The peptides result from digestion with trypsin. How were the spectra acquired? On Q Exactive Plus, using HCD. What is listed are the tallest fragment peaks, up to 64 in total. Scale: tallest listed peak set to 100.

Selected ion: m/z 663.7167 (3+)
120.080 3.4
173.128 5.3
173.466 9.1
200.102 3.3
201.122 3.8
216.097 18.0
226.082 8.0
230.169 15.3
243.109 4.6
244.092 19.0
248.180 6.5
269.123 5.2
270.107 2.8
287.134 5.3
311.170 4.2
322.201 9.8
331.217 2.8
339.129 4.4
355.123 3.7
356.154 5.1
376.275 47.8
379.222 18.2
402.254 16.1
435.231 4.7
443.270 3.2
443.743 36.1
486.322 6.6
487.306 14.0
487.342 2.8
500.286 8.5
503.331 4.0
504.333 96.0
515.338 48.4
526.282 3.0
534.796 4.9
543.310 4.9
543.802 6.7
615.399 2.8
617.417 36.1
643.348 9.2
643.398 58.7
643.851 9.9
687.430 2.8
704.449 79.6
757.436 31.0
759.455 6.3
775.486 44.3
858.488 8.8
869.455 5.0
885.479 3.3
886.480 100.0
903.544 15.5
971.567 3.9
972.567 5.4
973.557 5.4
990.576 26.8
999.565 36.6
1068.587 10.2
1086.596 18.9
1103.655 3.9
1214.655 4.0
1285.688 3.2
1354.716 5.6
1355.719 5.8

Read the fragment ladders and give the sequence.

Neutral precursor mass: 1988.128 Da, from m/z 663.7167 at charge 3+.

Take water plus a proton (19.018) as the start and read the y series from the C-terminus:
y1 376.275: +357.257 = K(+229.16)
y2 504.333: +128.058 = Q
y3 617.417: +113.084 = L/I
y4 704.449: +87.032 = S
y5 775.486: +71.037 = A
y6 903.544: +128.058 = Q
y7 990.576: +87.032 = S
y8 1103.655: +113.079 = L/I
Gap from the last y ion to MH+: 885.48 = an unresolved gap

b series read N-terminus first; origin at a proton (1.007):
b1 331.217: +330.210 = T with the terminal +229.16
b2 402.254: +71.037 = A
b3 515.338: +113.084 = L/I
b4 643.398: +128.060 = Q
b5 757.436: +114.038 = N
b6 886.480: +129.044 = E
b7 999.565: +113.085 = L/I
b8 1086.596: +87.031 = S
b9 1214.655: +128.059 = Q
b10 1285.688: +71.033 = A

It matches [+229.1629]-TAIQNELSQASIQK[+229.1629], which is 1988.131 Da by calculation. The ladders do not distinguish L from I.

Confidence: 0.99
Assignments: y1 +K[+229.1629] at 376.275, y2 +Q at 504.333, y3 +I at 617.417, y4 +S at 704.449, y5 +A at 775.486, y6 +Q at 903.544, y7 +S at 990.576, y8 +L at 1103.655, b1 +[+229.1629]-T at 331.217, b2 +A at 402.254, b3 +I at 515.338, b4 +Q at 643.398, b5 +N at 757.436, b6 +E at 886.480, b7 +L at 999.565, b8 +S at 1086.596, b9 +Q at 1214.655, b10 +A at 1285.688, y2-H2O at 486.322, y2-NH3 at 487.306, y6-H2O++ at 443.270, y7-H2O at 972.567, y7-NH3 at 973.557, b6-NH3 at 869.455, b8-H2O at 1068.587, b11-H2O at 1354.716, a3 at 487.342, a4 at 615.399, a6 at 858.488, a7 at 971.567, int(LS-CO) at 173.128, int(QA) at 200.102, int(LS) at 201.122, int(SQ) at 216.097, int(NE-H2O) at 226.082, int(QN) at 243.109, int(NE) at 244.092, int(SQA-H2O) at 269.123, int(SQA) at 287.134, whole tag at 230.169, b11-H2O M+1 at 1355.719